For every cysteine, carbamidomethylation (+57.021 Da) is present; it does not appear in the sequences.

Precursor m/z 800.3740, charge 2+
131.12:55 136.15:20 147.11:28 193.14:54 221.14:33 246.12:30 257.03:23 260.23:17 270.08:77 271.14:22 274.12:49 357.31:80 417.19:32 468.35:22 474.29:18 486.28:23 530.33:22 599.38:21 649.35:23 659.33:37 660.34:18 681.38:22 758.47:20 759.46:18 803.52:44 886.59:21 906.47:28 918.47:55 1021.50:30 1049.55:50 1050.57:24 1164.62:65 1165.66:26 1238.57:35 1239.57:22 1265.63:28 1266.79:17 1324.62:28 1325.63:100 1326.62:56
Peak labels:
147.11: y1
260.23: y2
357.31: y3
486.28: y4
599.38: y5
803.52: y7
918.47: y8
1049.55: y9
1164.62: y10
1265.63: y11
221.14: b2
468.35: y4-H2O
681.38: y12-H2O 2+
193.14: a2
136.15: imm. Y
1050.57: y9 isotope
1165.66: y10 isotope
1266.79: y11 isotope
Possible sequences:
* GYNTDMDGFLEPLK - 0.99
PTMs: none
Precursor error: +3.0 ppm
Intensity explained: 45%
Backbone bonds with an ion: 11 of 13
Source protein: Shikimate dehydrogenase (NADP(+)) (aroE, A9A233)
Precursor neutral mass: 1598.733 Da
Order not fixed by the main ion series: G1-Y2, G8-F9

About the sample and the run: Sample organism: Nitrosopumilus maritimus SCM1. Recorded for this sample: strain: SCM1; material: whole cells; medium: trace metal clean medium with 1 mM ammonia. Digested with trypsin. The mass spectrometer used for acquisition was Orbitrap Fusion. Fragment masses are of low resolution, good to about 0.5 m/z.